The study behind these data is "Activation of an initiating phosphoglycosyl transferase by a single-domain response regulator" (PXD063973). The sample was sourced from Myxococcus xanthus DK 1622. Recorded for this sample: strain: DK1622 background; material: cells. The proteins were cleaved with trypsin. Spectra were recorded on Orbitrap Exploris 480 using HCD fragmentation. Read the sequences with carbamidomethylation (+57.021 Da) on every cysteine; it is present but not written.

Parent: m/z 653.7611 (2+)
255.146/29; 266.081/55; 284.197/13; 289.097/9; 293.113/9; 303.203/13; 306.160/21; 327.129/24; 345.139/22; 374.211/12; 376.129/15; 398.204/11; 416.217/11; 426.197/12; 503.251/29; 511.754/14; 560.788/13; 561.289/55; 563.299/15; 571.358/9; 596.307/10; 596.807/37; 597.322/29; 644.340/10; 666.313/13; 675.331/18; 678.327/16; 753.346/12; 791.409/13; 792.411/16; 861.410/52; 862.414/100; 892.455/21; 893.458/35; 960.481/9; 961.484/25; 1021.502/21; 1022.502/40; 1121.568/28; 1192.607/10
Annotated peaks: y2 at 266.081, b4 at 503.251, y3-18 at 376.129, b5 at 666.313, b6 at 753.346, b3 at 374.211
Likeliest peptide: PIYEYSCQSC (90%)
PTMs: only the fixed ones
Mass error: +5.4 ppm
Backbone bonds with an ion: 5 of 9
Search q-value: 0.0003
Taxon: Myxococcus xanthus
Specificity: one end was not made by the enzyme
Order not fixed by the main ion series: P1-Y3, C7-Q8, S9-C10